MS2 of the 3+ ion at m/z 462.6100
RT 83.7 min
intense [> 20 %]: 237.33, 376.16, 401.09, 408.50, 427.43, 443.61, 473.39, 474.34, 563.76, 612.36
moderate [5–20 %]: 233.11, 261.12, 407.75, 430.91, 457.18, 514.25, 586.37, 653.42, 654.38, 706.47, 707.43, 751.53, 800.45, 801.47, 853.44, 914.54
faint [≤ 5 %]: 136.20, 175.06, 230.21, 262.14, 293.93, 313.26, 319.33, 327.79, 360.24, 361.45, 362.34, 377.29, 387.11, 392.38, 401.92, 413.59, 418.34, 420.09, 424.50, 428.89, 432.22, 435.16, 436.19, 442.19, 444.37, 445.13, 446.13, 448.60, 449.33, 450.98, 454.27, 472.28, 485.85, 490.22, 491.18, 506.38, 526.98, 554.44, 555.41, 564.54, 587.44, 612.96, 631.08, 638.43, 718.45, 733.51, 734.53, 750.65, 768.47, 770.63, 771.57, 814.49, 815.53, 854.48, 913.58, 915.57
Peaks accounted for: y2 +PK[TMT6plex] = 473.39; y2++ = 237.33; y3 +L = 586.37; y7++ = 514.25; y8++ +V = 563.76; y9++ +P = 612.36; y9+++ = 408.50; b2 +YP = 261.12; b3 +V = 360.24; b6 +GVH = 653.42; b7 +F = 800.45; b7++ = 401.09; b8 +L = 913.58; a2 = 233.11; y8+++ or y1 = 376.16; y2 isotope = 474.34
Sequence: YPVGVHFLPK[TMT6plex] (99%)
Chemical formula: C66[13C]4H105N14[15N]O14
Share of listed intensity explained: 57%
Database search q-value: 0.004
From protein: Adenosylhomocysteinase (AHCY, P23526)
Protein's organism: Homo sapiens
Precursor neutral mass: 1384.808 Da

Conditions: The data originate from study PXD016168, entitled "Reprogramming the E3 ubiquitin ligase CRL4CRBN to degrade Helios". This one is from Homo sapiens. The sample: run type: fraction series; strain: Jurkat; material: cells; health: T-cell acute lymphoblastic leukemia cell line; time: 4 hours; tmt channels: vehicle (DMSO) x3, ALV1 1 µM, ALV2 1 µM; fraction: 10. Digestion was done with trypsin. The mass spectrometer used was Orbitrap Fusion Lumos, with CID as the fragmentation method. Fragment masses are of low resolution, good to about 0.5 m/z.